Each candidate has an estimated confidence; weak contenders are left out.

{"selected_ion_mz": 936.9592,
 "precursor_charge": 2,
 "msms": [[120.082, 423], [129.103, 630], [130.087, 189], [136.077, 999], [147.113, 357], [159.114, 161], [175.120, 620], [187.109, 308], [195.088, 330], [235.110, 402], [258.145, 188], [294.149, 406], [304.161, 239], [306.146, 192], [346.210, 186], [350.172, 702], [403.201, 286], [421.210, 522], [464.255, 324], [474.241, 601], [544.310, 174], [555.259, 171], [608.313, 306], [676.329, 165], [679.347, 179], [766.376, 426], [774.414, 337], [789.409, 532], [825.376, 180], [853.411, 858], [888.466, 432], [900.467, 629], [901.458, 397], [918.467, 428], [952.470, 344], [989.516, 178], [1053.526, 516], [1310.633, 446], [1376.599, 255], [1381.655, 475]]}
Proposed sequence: SVYAAAEQTVSSAGSAVM(+15.99)K
Conf.: almost certain
Also possible: -
Modified residues: oxidation on M18
Molecular formula: C78H129N21O30S
Monoisotopic mass: 1871.8935 Da
Explained intensity: 68%
Cleavages seen: 14 of 18
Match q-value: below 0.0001
Neutral mass: 1871.904 Da
Annotated peaks:
immonium Y: 136.08
y9+: 853.41
b3+: 350.17
y1-H2O+: 129.10
b5-H2O+: 474.24
y9-CH4SO+: 789.41
b4+: 421.21
y11+: 1053.53
y14+: 1381.66
y13+: 1310.63
y8+: 766.38
y2+: 294.15
internal-YA: 235.11
y1+: 147.11
y10+: 952.47
y4+: 464.26
b2+: 187.11
y6+: 608.31
b4-H2O+: 403.20
internal-YAA: 306.15
y1-NH3+: 130.09
internal-SAV: 258.15
y7+: 679.35
y6-CH4SO+: 544.31
a2+: 159.11

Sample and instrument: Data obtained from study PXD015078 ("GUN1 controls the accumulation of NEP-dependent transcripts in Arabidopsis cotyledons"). Species of origin: Arabidopsis thaliana. Conditions of this sample: strain: Col-0; genotype: wild type; material: seedlings (cotyledons); treatment: none (no lincomycin); time: 6 days after sowing; extract: soluble protein fraction. Peptides were generated by digestion with trypsin. Tandem mass spectra were obtained on Q Exactive.